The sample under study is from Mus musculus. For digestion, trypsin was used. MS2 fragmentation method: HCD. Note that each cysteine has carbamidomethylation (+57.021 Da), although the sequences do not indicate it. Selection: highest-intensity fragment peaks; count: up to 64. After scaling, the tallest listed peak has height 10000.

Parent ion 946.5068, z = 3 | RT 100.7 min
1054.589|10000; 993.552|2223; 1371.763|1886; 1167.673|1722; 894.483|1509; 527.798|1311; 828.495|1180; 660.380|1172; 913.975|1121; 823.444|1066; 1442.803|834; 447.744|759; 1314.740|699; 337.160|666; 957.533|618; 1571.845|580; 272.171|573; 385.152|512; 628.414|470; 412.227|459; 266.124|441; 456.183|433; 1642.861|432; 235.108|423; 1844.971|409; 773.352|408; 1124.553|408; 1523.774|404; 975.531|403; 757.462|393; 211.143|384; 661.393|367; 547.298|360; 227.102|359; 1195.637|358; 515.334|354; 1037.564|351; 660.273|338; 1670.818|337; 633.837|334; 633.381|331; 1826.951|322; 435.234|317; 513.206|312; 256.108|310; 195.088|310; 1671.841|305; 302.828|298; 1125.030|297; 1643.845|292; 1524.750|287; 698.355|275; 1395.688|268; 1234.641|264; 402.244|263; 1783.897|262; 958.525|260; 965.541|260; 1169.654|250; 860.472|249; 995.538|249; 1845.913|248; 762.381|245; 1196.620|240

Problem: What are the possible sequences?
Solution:
1. GHAAPILYAVW[Oxidation]AEAGFLPEAELLNLR (90%)

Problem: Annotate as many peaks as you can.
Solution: 195.09 = b(2); 211.14 = PI internal; 227.10 = PE internal; 235.11 = YA internal; 266.12 = b(3); 337.16 = b(4); 402.24 = y(3); 412.23 = b(8)(2+); 447.74 = b(9)(2+); 515.33 = y(4); 527.80 = y(9)(2+); 547.30 = b(6); 628.41 = y(5); 633.84 = b(12)(2+); 660.38 = b(7); 698.36 = b(13)(2+); 757.46 = y(6); 762.38 = b(15)(2+); 823.44 = b(8); 828.50 = y(7); 894.48 = b(9); 913.98 = y(16)-18(2+); 957.53 = y(8); 975.53 = b(10)-18; 993.55 = b(10); 1037.56 = y(9)-17; 1054.59 = y(9); 1167.67 = y(10); 1195.64 = b(11); 1314.74 = y(11); 1371.76 = y(12); 1395.69 = b(13); 1442.80 = y(13); 1523.77 = b(15); 1571.85 = y(14); 1642.86 = y(15); 1670.82 = b(16); 1783.90 = b(17); 1826.95 = y(16)-18; 1844.97 = y(16)

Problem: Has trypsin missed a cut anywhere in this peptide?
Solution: No.